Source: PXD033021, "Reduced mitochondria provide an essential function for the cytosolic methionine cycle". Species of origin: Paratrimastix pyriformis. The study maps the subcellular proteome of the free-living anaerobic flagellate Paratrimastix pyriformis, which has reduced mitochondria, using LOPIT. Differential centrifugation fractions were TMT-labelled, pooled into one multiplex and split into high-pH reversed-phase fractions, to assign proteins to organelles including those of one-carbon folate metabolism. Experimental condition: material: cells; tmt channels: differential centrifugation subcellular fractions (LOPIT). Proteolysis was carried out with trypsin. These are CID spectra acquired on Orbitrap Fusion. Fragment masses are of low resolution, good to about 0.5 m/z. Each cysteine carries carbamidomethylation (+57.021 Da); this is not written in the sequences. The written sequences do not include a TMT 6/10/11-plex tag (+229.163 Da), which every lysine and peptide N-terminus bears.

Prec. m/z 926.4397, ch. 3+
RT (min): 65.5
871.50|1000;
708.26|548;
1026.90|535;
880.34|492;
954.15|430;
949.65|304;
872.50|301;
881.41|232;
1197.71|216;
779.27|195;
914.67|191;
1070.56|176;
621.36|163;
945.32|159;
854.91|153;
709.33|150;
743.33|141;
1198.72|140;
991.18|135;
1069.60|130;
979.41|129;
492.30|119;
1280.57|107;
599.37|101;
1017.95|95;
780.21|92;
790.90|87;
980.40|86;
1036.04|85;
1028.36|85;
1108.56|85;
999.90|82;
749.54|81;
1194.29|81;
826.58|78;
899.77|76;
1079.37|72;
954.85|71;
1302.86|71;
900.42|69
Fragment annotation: 492.30 = y4, 621.36 = y5, 708.26 = y6, 779.27 = y7, 880.34 = y8, 979.41 = y9, 1108.56 = y10, 1280.57 = y12, 790.90 = y15^2+, 854.91 = y17^2+, 954.15 = y19^2+, 1017.95 = y20^2+, 743.33 = b5, 871.50 = b6, 1069.60 = b8, 1197.71 = b10, 749.54 = b13^2+, 899.77 = b16^2+, 949.65 = b17^2+, 999.90 = b18^2+, 1079.37 = b20^2+, 1194.29 = b22^2+, 991.18 = b18-H2O^2+, 1026.90 = b19-H2O^2+, 709.33 = y6 isotope, 780.21 = y7 isotope, 872.50 = b6 isotope, 881.41 = y8 isotope, 980.40 = y9 isotope, 1198.72 = b10 isotope
Leading candidate: VGTQQQPTGAGQDGDEVTASETDTR - 99%
Theoretical neutral mass: 2776.2950 Da; Precursor error: +0.8 ppm; Explained intensity: 86%; Observed mass: 2776.297 Da; Order taken from the database: V1-Q5, P7-T8, G9-A10, G11-D13, G14-D15, D23-R25